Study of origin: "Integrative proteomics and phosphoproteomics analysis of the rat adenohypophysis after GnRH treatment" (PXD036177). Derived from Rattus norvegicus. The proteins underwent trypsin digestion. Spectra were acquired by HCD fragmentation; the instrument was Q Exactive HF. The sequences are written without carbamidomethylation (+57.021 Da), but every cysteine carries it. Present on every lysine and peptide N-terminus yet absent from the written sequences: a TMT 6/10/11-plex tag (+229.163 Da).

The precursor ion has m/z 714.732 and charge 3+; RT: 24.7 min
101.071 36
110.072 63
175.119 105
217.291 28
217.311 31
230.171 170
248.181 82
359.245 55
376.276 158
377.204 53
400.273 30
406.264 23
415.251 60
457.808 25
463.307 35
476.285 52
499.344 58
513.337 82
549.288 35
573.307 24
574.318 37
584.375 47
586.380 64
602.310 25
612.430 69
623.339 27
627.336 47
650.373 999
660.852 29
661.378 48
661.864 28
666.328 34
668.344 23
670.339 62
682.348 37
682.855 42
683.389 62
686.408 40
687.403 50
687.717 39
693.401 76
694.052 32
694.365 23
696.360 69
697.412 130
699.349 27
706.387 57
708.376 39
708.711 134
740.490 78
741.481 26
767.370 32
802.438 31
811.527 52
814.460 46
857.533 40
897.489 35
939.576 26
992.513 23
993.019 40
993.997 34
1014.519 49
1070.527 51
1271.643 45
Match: AVVLQAQNQM(ox)TEAHK
How sure: firm
Modifications: oxidation on M10
Formula: C86[13C]8H158N24[15N]2O28S
Backbone bonds with an ion: 10 of 14
Source protein: Anaphase-promoting complex subunit 5 (Anapc5, A1L1K3)
Observed mass: 2141.174 Da
Order not fixed by the main ion series: A1-V2, N8-M10, T11-E12
Matched peaks:
| m/z | ion |
|---|---|
| 101.071 | imm Q |
| 110.072 | imm H |
| 230.171 | whole tag |
| 359.245 | y1-NH3 |
| 376.276 | y1 |
| 400.273 | b2 |
| 499.344 | b3 |
| 513.337 | y2 |
| 584.375 | y3 |
| 602.310 | y8++ |
| 612.430 | b4 |
| 666.328 | y9++ |
| 693.401 | parent-CH4SO+++ |
| 740.490 | b5 |
| 811.527 | b6 |
| 814.460 | y5 |
| 939.576 | b7 |
Further peaks fit a co-eluting peptide: GQPDTVQDALR (2+), giving y1 175.119, b2 415.251, b4 627.336, y7 802.438, y9 1014.519, b8 1070.527